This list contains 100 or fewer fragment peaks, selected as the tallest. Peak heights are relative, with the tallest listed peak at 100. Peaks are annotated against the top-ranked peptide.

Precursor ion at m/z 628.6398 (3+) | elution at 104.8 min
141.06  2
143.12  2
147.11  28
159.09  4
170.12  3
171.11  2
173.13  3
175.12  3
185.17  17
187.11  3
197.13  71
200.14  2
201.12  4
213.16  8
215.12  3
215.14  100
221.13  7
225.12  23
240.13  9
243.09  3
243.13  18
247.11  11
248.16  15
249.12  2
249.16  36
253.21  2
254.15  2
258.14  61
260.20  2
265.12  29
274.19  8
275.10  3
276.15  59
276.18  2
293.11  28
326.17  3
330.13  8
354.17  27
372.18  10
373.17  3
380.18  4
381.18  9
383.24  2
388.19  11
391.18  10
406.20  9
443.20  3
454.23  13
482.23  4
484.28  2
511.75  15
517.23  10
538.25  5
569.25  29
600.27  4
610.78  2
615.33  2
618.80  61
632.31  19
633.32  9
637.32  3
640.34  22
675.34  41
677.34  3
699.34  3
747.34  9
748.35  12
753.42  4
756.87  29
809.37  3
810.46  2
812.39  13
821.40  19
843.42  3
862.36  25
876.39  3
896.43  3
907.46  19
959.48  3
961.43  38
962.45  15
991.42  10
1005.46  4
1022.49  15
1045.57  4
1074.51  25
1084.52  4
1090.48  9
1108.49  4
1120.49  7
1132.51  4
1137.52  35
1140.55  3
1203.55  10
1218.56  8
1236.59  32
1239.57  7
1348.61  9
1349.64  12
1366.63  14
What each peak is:
a(2) 215.14
y(10)^2 618.80
y(2)-18 258.14
y(2) 276.15
y(11)^2 675.34
y(9) 1137.52
y(10) 1236.59
internal EY-28 265.12
y(12)^2 756.87
internal EY 293.11
y(1) 147.11
b(3)-18 354.17
b(2)-18 225.12
y(13)^2 821.40
y(7) 907.46
b(2) 243.13
internal LV-28 185.17
y(8) 1022.49
y(8)^2 511.75
y(7)^2 454.23
y(13)-18^2 812.39
y(12)-17^2 748.35
internal IEY-18 388.19
y(3) 391.18
b(3) 372.18
b(4)-18 517.23
internal IEY 406.20
internal LV 213.16
internal VDD 330.13
y(10)-18 1218.56
y(9)-17 1120.49
y(4) 538.25
y(8)-17 1005.46
y(5) 637.32
internal EY-18 275.10
y(3)-18 373.17
Candidate: EIEYLVDDNRVFDEK (confidence 99%)
Error: +1.4 ppm
Matched intensity: 59%
Bond coverage: 12 of 14
Source protein: Uncharacterized protein (Bd2680, Q6MJT8)
Precursor neutral mass: 1882.898 Da

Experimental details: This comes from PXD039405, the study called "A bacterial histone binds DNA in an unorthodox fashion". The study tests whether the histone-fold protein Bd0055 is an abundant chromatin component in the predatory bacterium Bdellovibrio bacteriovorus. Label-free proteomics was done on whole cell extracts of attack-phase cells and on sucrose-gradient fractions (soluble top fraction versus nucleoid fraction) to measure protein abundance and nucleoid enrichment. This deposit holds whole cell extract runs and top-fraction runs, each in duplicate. Sample details: organism: Bdellovibrio bacteriovorus; material: cells; extract: whole cell extract; method: Q Exactive, HCD, 120 min gradient. Proteolysis was carried out with trypsin. Precursor fragmentation: HCD.